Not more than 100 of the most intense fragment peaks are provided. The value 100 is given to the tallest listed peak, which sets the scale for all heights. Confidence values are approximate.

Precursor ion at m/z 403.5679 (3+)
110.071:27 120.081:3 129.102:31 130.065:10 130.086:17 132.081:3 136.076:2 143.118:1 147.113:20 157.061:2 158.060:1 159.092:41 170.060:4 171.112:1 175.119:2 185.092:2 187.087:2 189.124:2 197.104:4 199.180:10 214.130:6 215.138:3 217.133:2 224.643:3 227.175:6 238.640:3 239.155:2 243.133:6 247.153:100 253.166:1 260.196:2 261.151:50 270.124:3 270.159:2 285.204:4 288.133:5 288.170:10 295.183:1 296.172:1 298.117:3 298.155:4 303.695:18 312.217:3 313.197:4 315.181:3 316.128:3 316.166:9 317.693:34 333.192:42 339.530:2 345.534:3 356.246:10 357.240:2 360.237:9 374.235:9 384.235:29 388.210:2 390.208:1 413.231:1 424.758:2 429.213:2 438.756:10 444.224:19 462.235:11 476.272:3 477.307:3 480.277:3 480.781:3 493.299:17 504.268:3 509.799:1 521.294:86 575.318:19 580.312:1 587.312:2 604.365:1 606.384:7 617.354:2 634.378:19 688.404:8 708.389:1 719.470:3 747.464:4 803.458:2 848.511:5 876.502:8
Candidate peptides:
* GRVAHLIEWK (0.99)
Modifications: none; Formula: C56H89N17O13; Monoisotopic mass: 1207.6826 Da; Precursor error: -0.6 ppm; Explained intensity: 72%; Cleavages seen: 8 of 9; Neutral mass: 1207.682 Da; Residues whose order the peaks leave open: G1-R2
Fragment matches:
- immonium H, 110.071
- y1-H2O, 129.102
- y1-NH3, 130.086
- int(VA-CO), 143.118
- y1, 147.113
- immonium W, 159.092
- int(VA), 171.112
- b2-NH3, 197.104
- int(LI-CO), 199.180
- b2, 214.130
- int(IE-CO), 215.138
- int(LI), 227.175
- int(IE), 243.133
- b5++, 261.151
- a3, 285.204
- int(EW-CO), 288.133
- b3-NH3, 296.172
- int(EW-H2O), 298.117
- b3, 313.197
- y2-H2O, 315.181
- int(EW), 316.128
- y2-NH3, 316.166
- b6++, 317.693
- y2, 333.192
- b7++, 374.235
- b4, 384.235
- y6++, 413.231
- int(IEW), 429.213
- b8++, 438.756
- y3-H2O, 444.224
- y3, 462.235
- a5, 493.299
- b5-NH3, 504.268
- b5, 521.294
- y4, 575.318
- a6, 606.384
- b6-NH3, 617.354
- b6, 634.378
- y5, 688.404
- a7, 719.470
- b7, 747.464
- a8, 848.511
- b8, 876.502

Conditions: Sample conditions: run type: standard. Fragmentation by HCD. Source: synthetic peptides.